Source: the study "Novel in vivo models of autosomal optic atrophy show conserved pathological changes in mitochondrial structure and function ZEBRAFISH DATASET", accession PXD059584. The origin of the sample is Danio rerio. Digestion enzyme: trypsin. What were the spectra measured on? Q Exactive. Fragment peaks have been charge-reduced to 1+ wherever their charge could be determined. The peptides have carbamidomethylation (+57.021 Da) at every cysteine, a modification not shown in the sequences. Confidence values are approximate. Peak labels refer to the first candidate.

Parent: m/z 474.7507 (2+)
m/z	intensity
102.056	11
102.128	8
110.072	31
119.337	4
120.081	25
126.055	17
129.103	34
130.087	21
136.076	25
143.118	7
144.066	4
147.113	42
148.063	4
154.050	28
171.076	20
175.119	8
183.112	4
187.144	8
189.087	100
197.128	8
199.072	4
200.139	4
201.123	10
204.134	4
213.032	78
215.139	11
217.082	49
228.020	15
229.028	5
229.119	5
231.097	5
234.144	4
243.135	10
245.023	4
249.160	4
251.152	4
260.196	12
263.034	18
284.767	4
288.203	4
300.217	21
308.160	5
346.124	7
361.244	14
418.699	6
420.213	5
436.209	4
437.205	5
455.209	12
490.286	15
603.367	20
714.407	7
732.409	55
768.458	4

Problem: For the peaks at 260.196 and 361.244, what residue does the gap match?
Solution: It works out to 101.048, which fits threonine (T) (residue mass 101.048).

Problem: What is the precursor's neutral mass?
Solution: Take the m/z, subtract 1.00728, multiply what remains by 2, and you get 947.487 Da.

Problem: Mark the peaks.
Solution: 147.113 (y(1)), 260.196 (y(2)), 361.244 (y(3)), 490.286 (y(4)), 603.367 (y(5)), 732.409 (y(6)), 217.082 (b(2)), 346.124 (b(3)), 129.103 (y(1)-H2O), 130.087 (y(1)-NH3), 714.407 (y(6)-H2O), 199.072 (b(2)-H2O), 189.087 (a(2)), 187.144 (internal-TL-CO), 197.128 (internal-TL-H2O), 215.139 (internal-TL), 231.097 (internal-ET), 243.135 (internal-EI), 102.056 (immonium E)

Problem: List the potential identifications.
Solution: SEEIETLK
Confidence in the match: probable, 90%

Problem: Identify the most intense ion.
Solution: You are looking at a(2) at m/z 189.087, which corresponds to the first 2 residues (SE), charge 1+, minus CO.

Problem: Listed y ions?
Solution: y1, y2, y3, y4, y5 and y6.